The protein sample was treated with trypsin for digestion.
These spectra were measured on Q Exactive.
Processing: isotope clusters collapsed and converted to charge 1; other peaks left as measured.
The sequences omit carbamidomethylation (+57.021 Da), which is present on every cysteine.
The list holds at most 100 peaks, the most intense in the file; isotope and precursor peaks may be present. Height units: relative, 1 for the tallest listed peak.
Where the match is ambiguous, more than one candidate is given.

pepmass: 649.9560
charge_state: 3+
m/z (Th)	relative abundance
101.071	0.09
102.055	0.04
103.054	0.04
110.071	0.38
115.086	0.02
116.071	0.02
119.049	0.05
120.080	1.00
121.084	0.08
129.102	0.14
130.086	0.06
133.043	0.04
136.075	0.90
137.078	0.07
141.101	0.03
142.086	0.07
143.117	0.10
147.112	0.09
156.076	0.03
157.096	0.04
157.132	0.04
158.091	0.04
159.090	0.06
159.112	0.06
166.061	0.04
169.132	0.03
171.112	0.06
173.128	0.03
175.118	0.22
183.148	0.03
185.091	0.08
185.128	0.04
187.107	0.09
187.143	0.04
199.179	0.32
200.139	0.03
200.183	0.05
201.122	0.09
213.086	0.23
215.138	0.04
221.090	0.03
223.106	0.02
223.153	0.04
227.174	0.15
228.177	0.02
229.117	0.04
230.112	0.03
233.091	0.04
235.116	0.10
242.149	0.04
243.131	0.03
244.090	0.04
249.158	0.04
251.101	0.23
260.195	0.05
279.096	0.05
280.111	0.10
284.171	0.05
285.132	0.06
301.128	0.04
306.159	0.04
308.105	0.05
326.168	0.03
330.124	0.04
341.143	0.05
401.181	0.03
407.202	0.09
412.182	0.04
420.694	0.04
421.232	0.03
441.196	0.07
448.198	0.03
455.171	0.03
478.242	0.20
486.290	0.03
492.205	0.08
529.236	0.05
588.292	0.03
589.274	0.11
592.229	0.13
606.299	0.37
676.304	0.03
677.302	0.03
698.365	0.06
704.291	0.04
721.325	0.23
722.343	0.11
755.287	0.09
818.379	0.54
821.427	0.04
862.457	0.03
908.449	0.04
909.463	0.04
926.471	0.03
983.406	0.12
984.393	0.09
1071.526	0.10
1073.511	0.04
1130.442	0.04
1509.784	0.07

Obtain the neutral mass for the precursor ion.
Subtract 1.00728 from the m/z and multiply the result by 3: 1946.846 Da.

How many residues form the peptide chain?
Residues: 15.

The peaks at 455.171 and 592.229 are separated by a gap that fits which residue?
The difference is 137.058, which corresponds to histidine (H), residue mass 137.059.

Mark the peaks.
101.07: imm Q, 110.07: imm H, 120.08: imm F, 121.08: imm F M+1, 133.04: a1, 136.08: imm Y, 137.08: imm Y M+1, 158.09: y1-NH3, 175.12: y1, 185.09: internal PD-CO, 201.12: internal ID-CO, 213.09: internal PD, 229.12: internal ID, 244.09: internal DQ, 280.11: a2, 285.13: internal FH, 301.13: internal HY, 306.16: y2, 308.11: b2, 341.14: internal PDQ, 401.18: y7-NH3^2, 407.20: y3, 412.18: internal PDQA, 448.20: internal FHY, 455.17: b3, 478.24: y4, 492.21: b7^2, 529.24: internal HYID, 588.29: y5-H2O, 589.27: y5-NH3, 592.23: b4, 606.30: y5, 704.29: y6-NH3, 721.33: y6, 755.29: b5, 818.38: y7, 983.41: b7

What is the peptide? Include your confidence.
CFFHYIDFPDQATMR [99%]

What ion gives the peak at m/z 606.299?
It is y5 at m/z 606.299: the last 5 residues (QATMR), charge 1+.

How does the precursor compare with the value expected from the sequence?
By calculation the m/z is 649.9554, which means an error of +0.9 ppm.